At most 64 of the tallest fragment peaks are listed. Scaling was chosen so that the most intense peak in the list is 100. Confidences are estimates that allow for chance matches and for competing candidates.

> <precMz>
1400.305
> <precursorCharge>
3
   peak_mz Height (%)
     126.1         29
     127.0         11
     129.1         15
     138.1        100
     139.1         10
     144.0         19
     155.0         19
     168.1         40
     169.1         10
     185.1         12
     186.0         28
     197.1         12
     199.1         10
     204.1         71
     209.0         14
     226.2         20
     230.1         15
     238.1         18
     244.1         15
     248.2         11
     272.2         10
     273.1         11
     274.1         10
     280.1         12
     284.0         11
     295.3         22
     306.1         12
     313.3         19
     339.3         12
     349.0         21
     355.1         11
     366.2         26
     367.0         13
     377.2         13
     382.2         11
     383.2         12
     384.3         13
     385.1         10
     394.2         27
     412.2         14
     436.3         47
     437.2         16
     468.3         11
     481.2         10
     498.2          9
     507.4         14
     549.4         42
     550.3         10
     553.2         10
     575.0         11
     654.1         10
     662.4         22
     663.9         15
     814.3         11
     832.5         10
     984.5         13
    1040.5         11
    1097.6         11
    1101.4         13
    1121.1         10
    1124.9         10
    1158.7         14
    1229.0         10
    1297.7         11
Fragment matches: none made
Candidate: none found
Neutral mass: 4197.893 Da

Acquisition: Source species: Mus musculus. Acquisition was done on Orbitrap Fusion Lumos. Fragment tolerance: 0.5 m/z.